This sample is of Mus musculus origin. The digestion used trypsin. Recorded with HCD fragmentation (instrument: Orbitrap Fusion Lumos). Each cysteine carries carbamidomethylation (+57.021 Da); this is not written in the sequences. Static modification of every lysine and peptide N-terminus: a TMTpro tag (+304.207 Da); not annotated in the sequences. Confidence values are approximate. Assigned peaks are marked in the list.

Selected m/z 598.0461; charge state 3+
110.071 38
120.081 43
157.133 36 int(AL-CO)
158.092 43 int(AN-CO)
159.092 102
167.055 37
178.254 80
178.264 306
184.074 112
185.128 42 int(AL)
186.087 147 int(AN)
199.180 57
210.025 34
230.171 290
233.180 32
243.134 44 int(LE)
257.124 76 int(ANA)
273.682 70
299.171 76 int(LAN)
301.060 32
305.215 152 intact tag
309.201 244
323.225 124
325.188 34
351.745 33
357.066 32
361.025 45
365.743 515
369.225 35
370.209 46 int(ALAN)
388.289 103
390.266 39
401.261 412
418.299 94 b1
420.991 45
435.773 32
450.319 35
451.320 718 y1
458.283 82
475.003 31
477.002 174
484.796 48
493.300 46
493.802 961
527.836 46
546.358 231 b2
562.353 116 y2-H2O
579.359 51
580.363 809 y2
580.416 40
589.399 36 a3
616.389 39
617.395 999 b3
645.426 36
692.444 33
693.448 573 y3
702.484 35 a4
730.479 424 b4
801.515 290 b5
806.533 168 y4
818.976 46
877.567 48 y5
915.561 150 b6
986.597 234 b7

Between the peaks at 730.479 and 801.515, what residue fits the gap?
For a gap of 71.036, the match is alanine (A), with residue mass 71.037.

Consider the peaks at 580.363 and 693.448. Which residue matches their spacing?
Peak-to-peak difference 113.085; matches leucine or isoleucine (L/I), residue mass 113.084.

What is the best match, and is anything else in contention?
LQALANALLEK (secure, 99%)

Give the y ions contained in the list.
y1, y2, y3, y4 and y5.